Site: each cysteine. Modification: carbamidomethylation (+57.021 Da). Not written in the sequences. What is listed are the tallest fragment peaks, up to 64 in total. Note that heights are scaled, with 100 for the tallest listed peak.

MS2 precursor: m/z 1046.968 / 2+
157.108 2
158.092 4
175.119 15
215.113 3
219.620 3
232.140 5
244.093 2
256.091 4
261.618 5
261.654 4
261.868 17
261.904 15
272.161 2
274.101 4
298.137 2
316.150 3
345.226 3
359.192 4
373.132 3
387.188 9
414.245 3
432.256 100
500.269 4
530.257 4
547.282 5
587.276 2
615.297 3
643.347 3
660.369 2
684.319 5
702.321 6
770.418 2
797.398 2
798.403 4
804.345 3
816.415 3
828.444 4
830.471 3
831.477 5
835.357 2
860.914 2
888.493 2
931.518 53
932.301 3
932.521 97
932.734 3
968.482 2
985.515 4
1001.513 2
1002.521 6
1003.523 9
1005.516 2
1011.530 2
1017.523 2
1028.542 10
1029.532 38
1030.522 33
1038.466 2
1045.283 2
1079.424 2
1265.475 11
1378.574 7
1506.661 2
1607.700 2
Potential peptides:
1. AGDELTKLGEEDEQGWCR (90%)
Modified residues: only the fixed ones
Elemental formula: C86H133N25O34S
Explained intensity: 11%
Bond coverage: 9 of 17
Order not shown by the fragments: A1-D3, G9-E10, E11-D12, E13-C17
Labelled peaks: 157.11 -> y1-H2O; 158.09 -> y1-NH3; 175.12 -> y1; 244.09 -> b3; 373.13 -> b4; 587.28 -> b6; 804.35 -> y13++; 828.44 -> b8; 835.36 -> y6; 860.91 -> y14++; 1038.47 -> parent-NH3++; 1079.42 -> y8; 1265.48 -> y10; 1378.57 -> y11; 1506.66 -> y12; 1607.70 -> y13

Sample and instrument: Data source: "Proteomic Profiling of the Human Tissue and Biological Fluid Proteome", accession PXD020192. Taxon: Homo sapiens. The sample: material: frontal cortex; clinical group: normal. Peptides were generated by digestion with trypsin. Spectra were recorded on Q Exactive HF using HCD fragmentation.